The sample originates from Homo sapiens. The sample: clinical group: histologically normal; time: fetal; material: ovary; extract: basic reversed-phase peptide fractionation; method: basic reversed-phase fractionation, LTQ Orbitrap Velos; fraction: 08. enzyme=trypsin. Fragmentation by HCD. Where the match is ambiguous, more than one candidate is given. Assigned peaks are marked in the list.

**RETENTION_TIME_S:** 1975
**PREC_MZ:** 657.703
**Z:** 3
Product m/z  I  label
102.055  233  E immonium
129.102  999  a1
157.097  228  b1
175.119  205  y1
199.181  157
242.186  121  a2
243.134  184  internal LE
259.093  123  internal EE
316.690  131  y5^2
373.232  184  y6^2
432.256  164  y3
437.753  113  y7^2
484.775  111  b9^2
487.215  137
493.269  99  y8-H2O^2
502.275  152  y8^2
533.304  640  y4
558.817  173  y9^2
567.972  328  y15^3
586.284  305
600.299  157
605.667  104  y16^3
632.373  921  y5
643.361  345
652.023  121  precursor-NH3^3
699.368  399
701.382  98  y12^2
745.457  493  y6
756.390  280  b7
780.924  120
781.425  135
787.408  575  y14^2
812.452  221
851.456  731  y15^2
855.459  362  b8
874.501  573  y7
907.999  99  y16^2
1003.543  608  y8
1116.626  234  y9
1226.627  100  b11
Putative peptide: [Carbamyl]-LIKGDGEVLEEIVTKER 99%
Elemental formula: C85H147N23O30 | Intensity explained: 83% | Protein: ADP-ribosylation factor-like protein 6-interacting protein 4 (ARL6IP4, Q66PJ3) | Observed mass: 1970.087 Da | Order not shown by the fragments: G4-D5, G6-E7, K15-E16